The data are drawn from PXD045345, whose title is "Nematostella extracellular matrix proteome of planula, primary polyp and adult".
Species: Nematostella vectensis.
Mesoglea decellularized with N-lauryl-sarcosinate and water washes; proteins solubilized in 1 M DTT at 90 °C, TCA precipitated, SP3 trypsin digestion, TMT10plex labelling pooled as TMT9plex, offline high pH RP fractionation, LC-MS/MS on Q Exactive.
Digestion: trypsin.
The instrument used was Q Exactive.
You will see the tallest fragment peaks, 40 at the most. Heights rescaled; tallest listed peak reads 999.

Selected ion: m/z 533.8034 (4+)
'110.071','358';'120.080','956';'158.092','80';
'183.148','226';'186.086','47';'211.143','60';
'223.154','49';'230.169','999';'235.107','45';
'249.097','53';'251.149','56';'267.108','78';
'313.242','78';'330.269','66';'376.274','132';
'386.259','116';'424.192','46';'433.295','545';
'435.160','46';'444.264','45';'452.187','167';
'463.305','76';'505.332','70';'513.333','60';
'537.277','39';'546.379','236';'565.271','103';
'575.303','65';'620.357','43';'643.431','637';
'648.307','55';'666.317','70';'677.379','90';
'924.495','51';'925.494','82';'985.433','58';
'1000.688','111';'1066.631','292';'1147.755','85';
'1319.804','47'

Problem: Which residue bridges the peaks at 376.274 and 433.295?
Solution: The separation is 57.021, consistent with glycine (G) at residue mass 57.021.

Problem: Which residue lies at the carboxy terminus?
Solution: K, lysine.

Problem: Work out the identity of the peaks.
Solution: Imm-H (110.07), Imm-F (120.08), a2 (158.09), int. PL-28 (183.15), b2 (186.09), int. PL (211.14), int. HI-28 (223.15), whole tag (230.17), int. EH-18 (249.10), int. HI (251.15), int. EH (267.11), y1 (376.27), a4 (424.19), y2 (433.30), b4-17 (435.16), b4 (452.19), int. FK[+229.1629] (505.33), a5 (537.28), y3 (546.38), b5 (565.27), int. DFK[+229.1629] (620.36), y4 (643.43), b6-18 (648.31), b6 (666.32), int. GDFK[+229.1629] (677.38), b9 (985.43), y5 (1000.69), y6 (1147.76), y8 (1319.80)

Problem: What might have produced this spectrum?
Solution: NAEHITFGDFK[+229.1629]PLGK[+229.1629], probability 99%